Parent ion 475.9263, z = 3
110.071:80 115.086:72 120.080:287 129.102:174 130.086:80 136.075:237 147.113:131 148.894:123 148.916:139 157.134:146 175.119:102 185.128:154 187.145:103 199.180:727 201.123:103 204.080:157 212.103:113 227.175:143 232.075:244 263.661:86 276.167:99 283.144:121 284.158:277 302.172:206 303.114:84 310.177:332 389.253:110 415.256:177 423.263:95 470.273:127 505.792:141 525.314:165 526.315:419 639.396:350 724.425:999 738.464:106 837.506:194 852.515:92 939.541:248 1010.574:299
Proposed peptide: AC[Carbamidomethyl]ALASNVLHLTR
ID confidence: high
Modified residues: carbamidomethylation on C2 | Explained intensity: 34% | Neutral mass: 1424.757 Da
Fragment annotation:
110.071,imm. H
175.119,y1
204.080,a2
232.075,b2
263.661,y4^2
276.167,y2
303.114,b3
389.253,y3
470.273,y8^2
505.792,y9^2
526.315,y4
639.396,y5
738.464,y6
852.515,y7
939.541,y8
1010.574,y9

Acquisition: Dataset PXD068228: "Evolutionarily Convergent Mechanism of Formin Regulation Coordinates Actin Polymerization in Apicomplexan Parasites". This one is from Toxoplasma gondii ME49. The sample: strain: ME49; extract: in-gel tryptic digest. Proteolysis: trypsin. What were the spectra measured on? Orbitrap Eclipse.